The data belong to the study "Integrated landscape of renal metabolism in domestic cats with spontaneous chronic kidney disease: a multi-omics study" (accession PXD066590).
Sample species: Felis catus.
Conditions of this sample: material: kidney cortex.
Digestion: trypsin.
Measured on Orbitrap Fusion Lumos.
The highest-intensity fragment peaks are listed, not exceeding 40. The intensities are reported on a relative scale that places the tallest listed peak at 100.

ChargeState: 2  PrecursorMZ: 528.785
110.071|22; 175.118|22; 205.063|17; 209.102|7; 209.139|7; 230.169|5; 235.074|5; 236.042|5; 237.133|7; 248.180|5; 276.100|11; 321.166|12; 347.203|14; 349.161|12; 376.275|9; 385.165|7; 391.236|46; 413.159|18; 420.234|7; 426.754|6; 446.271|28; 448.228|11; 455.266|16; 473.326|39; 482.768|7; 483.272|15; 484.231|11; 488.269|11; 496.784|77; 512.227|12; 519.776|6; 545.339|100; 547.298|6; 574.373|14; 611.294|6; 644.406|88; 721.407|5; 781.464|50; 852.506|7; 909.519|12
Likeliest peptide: M(+15.99)GAHVVVTAR
Match confidence: 0.99
Mods: oxidation on M1
Calculated mass: 1055.5546 Da
Explained intensity: 82%
Backbone bonds with an ion: 8 of 9
Precursor neutral mass: 1055.555 Da
Residues whose order the peaks leave open: T8-A9
Fragment matches: H immonium = 110.071 | y1 = 175.118 | b2 = 205.063 | int. AH = 209.102 | int. HV-CO = 209.139 | int. HV = 237.133 | b3 = 276.100 | y3 = 347.203 | b4-CH4SO = 349.161 | a4 = 385.165 | y7^2 = 391.236 | b4 = 413.159 | y8^2 = 426.754 | y4 = 446.271 | b5-CH4SO = 448.228 | y9^2 = 455.266 | a5 = 484.231 | precursor-CH4SO^2 = 496.784 | b5 = 512.227 | precursor-H2O^2 = 519.776 | y5 = 545.339 | b6-CH4SO = 547.298 | b6 = 611.294 | y6 = 644.406 | y7 = 781.464 | y8 = 852.506 | y9 = 909.519